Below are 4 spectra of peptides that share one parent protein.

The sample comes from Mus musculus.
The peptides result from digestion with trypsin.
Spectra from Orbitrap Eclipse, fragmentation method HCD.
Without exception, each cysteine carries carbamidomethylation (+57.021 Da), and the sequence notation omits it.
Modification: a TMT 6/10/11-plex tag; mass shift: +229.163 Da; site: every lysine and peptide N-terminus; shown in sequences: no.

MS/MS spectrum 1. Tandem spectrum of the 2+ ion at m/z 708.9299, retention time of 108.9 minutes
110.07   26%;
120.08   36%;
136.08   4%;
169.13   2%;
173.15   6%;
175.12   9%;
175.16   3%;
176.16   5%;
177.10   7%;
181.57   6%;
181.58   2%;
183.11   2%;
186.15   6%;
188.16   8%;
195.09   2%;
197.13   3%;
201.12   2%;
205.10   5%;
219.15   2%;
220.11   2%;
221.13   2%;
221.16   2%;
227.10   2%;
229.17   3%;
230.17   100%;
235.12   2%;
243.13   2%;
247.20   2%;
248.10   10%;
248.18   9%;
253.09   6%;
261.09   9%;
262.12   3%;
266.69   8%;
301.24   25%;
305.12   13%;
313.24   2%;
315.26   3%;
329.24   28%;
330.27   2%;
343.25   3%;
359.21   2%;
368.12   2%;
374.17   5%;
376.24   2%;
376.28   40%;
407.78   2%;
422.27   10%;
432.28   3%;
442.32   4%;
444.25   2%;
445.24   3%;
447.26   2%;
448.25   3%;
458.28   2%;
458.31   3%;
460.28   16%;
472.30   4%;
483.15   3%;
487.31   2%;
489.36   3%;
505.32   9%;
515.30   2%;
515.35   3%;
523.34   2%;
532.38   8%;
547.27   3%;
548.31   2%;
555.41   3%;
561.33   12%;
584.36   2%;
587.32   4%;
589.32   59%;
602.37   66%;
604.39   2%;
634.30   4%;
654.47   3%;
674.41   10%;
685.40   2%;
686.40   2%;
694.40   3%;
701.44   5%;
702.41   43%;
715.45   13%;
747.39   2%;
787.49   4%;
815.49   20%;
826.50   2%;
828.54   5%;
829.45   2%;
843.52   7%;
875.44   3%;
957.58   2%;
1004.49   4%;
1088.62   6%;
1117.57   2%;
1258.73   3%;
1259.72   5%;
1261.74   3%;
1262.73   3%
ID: VMELLPEK
Est. probability: 99%
Fragment annotation:
376.28	y1
505.32	y2
602.37	y3
715.45	y4
828.54	y5
957.58	y6
1088.62	y7
329.24	b1
460.28	b2
589.32	b3
702.41	b4
815.49	b5
487.31	y2-H2O
584.36	y3-H2O
301.24	a1
432.28	a2
561.33	a3
674.41	a4
787.49	a5
227.10	PE internal
243.13	EL internal
261.09	ME internal
374.17	MEL internal
230.17	cleaved tag

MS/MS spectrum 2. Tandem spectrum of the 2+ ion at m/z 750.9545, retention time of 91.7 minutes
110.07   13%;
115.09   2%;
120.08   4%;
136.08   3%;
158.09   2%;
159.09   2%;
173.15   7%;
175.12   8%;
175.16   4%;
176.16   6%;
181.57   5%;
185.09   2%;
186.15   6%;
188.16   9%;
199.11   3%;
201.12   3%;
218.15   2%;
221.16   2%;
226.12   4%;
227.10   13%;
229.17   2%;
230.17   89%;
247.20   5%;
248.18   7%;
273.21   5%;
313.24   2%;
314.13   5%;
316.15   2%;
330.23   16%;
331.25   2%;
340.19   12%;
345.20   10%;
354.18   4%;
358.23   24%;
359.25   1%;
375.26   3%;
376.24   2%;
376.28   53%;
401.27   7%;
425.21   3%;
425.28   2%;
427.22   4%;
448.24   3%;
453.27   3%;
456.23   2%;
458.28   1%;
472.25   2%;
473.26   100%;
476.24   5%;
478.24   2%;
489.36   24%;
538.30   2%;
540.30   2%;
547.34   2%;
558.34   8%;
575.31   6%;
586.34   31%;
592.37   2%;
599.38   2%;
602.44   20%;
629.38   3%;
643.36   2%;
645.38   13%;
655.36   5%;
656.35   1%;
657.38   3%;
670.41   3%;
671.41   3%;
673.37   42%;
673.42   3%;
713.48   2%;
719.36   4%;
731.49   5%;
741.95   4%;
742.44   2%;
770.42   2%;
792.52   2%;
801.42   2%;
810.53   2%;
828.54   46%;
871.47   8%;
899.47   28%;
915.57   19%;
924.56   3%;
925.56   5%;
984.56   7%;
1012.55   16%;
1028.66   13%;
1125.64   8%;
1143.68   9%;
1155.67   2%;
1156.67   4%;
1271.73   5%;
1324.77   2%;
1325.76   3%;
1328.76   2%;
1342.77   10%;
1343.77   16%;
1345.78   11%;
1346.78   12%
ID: QDLSPELLK
Est. probability: 99%
Fragment annotation:
376.28	y1
489.36	y2
602.44	y3
731.49	y4
828.54	y5
915.57	y6
1028.66	y7
1143.68	y8
358.23	b1
473.26	b2
586.34	b3
673.37	b4
770.42	b5
899.47	b6
1012.55	b7
1125.64	b8
359.25	y1-NH3
713.48	y4-H2O
810.53	y5-H2O
456.23	b2-NH3
655.36	b4-H2O
656.35	b4-NH3
330.23	a1
558.34	a3
645.38	a4
871.47	a6
984.56	a7
741.95	precursor-H2O++
742.44	precursor-NH3++
185.09	SP internal
199.11	PE-CO internal
201.12	LS internal
227.10	PE internal
314.13	SPE internal
316.15	DLS internal
340.19	PEL internal
427.22	LSPE internal
453.27	PELL internal
230.17	cleaved tag

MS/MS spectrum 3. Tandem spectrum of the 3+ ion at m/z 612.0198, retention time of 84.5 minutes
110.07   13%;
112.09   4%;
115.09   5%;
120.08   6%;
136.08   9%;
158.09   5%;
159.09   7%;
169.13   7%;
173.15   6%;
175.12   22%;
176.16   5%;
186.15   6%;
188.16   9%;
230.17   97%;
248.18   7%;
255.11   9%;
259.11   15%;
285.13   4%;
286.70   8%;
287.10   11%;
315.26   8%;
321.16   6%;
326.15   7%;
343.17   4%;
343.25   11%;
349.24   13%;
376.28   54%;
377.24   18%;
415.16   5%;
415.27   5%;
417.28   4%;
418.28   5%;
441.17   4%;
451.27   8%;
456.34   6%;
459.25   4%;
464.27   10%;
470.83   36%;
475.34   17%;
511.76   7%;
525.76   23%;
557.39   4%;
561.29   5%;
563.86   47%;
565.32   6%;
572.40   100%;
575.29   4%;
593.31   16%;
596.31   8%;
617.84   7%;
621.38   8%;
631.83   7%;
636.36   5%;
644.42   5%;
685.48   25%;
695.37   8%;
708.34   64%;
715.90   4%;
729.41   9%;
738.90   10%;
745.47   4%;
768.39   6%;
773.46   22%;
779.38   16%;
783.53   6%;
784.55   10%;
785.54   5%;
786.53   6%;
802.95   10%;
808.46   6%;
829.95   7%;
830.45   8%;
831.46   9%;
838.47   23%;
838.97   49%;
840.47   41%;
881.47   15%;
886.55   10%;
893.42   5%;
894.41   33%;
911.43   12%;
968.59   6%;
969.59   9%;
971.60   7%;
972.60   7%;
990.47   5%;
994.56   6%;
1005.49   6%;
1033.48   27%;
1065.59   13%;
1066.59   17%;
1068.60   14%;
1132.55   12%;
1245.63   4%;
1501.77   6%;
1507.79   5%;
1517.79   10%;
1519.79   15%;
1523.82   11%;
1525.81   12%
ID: FSEDADRVLPVK
Est. probability: 99%
Fragment annotation:
376.28	y1
475.34	y2
572.40	y3
286.70	y3++
685.48	y4
784.55	y5
470.83	y6++
563.86	y8++
621.38	y9++
729.41	y11++
377.24	b1
464.27	b2
593.31	b3
708.34	b4
779.38	b5
894.41	b6
525.76	b7++
575.29	b8++
631.83	b9++
1033.48	b7-NH3
1132.55	b8-NH3
1245.63	b9-NH3
349.24	a1
565.32	a3
343.17	ADR internal
112.09	imm. R-NH3
120.08	imm. F
230.17	cleaved tag
Likely interfering peptide: IITSELYR/2 at m/z 612.36, with y1 175.12, y3 451.27, b2 456.34, b3 557.39, b4 644.42, y6 768.39, b5 773.46, y7 881.47, b6 886.55

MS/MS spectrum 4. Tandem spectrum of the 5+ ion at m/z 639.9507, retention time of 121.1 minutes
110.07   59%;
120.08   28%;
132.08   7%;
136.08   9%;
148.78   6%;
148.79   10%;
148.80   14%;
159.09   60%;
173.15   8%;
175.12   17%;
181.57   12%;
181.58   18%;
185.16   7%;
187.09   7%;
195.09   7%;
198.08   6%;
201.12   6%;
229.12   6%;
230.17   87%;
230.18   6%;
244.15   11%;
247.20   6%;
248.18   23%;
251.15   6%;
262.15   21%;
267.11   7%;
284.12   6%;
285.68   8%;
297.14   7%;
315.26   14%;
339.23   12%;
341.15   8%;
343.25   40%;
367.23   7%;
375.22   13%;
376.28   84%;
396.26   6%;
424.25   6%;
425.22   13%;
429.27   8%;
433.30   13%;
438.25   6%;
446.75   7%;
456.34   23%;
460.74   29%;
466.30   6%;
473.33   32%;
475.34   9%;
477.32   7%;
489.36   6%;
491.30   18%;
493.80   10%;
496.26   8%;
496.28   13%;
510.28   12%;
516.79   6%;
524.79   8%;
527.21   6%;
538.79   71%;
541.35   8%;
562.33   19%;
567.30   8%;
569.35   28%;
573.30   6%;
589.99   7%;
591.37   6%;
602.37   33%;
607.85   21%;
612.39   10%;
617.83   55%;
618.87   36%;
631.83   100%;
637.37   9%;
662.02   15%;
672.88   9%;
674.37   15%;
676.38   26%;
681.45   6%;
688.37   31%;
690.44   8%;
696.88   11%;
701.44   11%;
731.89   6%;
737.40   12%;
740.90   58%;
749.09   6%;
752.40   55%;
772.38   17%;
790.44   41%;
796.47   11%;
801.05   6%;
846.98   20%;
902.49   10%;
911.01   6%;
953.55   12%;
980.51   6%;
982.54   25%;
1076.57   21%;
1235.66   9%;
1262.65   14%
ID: GYRDAQVGWIQIVEDLHERVPEK
Est. probability: 98%
Fragment annotation:
376.28	y1
602.37	y3
701.44	y4
429.27	y5++
493.80	y6++
562.33	y7++
375.22	y7+++
618.87	y8++
676.38	y9++
740.90	y10++
790.44	y11++
846.98	y12++
911.01	y13++
460.74	b6++
510.28	b7++
1076.57	b8
538.79	b8++
1262.65	b9
631.83	b9++
688.37	b10++
752.40	b11++
980.51	b15++
731.89	y10-H2O++
902.49	y13-NH3++
201.12	VE-CO internal
229.12	VE internal
251.15	LH internal
267.11	HE internal
110.07	imm. H
136.08	imm. Y
159.09	imm. W
230.17	cleaved tag

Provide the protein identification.
Rab3 GTPase-activating protein non-catalytic subunit (Rab3gap2, Q8BMG7).

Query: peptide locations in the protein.
GYRDAQVGWIQIVEDLHERVPEK (422-444), FSEDADRVLPVK (698-709), QDLSPELLK (947-955), VMELLPEK (1339-1346).

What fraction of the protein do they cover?
Sequence coverage is 4% (52 of 1366 residues).